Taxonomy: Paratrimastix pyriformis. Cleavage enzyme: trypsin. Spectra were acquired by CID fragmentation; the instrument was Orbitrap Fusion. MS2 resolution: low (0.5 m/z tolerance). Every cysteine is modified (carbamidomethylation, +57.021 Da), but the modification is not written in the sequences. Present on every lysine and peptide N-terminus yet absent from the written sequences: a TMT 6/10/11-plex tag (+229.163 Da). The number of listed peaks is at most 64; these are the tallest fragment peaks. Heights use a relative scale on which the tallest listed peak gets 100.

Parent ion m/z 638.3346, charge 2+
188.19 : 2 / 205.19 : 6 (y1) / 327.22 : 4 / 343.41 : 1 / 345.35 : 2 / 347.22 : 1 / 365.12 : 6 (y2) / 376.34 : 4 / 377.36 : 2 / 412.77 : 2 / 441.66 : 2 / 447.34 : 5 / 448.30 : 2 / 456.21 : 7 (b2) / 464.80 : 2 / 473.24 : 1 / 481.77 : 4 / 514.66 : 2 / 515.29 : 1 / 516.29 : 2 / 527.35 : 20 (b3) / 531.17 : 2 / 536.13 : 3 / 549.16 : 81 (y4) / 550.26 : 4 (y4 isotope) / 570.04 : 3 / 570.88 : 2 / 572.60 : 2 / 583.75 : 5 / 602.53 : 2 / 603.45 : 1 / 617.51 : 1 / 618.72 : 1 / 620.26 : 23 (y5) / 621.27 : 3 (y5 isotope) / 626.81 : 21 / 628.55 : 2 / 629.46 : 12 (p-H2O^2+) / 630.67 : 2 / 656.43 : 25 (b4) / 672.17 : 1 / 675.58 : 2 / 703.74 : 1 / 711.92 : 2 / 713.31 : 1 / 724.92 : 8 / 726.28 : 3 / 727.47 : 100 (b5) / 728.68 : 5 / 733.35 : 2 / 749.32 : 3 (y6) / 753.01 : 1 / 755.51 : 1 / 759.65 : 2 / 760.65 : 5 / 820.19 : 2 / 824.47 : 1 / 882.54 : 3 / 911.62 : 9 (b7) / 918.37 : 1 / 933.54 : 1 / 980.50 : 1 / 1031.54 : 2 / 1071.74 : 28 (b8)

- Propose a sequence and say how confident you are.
  ILAEAPSCW
Estimated confidence: high

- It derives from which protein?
  U3 small nucleolar RNA-associated protein 6 (PAPYR_1408, A0ABQ8USW3), residues 500 to 508.

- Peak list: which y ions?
  y1, y2, y4, y5 and y6.

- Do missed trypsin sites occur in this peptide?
  No, none.

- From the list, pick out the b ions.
  b2, b3, b4, b5, b7 and b8.